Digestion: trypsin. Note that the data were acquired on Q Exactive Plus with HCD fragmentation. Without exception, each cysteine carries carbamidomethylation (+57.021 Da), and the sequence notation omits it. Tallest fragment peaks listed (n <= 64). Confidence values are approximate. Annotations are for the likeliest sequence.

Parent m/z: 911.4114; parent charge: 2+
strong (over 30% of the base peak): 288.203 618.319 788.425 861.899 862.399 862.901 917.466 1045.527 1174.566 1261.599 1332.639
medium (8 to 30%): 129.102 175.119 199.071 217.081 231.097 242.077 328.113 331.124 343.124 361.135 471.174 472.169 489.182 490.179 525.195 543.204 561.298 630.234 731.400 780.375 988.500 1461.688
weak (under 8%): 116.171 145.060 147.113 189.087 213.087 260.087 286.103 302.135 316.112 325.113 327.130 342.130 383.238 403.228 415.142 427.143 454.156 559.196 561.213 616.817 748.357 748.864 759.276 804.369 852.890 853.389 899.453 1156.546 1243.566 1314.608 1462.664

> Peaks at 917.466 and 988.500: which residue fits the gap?
Taking the difference yields 71.034, in agreement with alanine (A), residue mass 71.037.

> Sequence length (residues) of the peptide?
A total of 19 residues.

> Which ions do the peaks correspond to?
175.119: y1, 288.203: y2, 403.228: y3, 561.298: y5, 618.319: y6, 731.400: y7, 788.425: y8, 917.466: y9, 988.500: y10, 1045.527: y11, 1174.566: y12, 1261.599: y13, 1332.639: y14, 1461.688: y15, 145.060: b2, 260.087: b3, 361.135: b4, 490.179: b5, 561.213: b6, 899.453: y9-H2O, 242.077: b3-H2O, 343.124: b4-H2O, 472.169: b5-H2O, 543.204: b6-H2O, 630.234: b7-H2O, 759.276: b8-H2O, 189.087: int. DT-CO, 199.071: int. DT-H2O, 213.087: int. TE-H2O, 217.081: int. DT, 231.097: int. TE, 302.135: int. TEA, 331.124: int. GGTD

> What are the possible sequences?
GSDTEASEGAEGLGGTDLR [99%]

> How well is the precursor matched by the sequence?
The calculated value is m/z 911.4085, and the resulting error is +3.2 ppm.

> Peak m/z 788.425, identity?
The annotation at m/z 788.425 is y8, which stands for the last 8 residues (GLGGTDLR), charge 1+.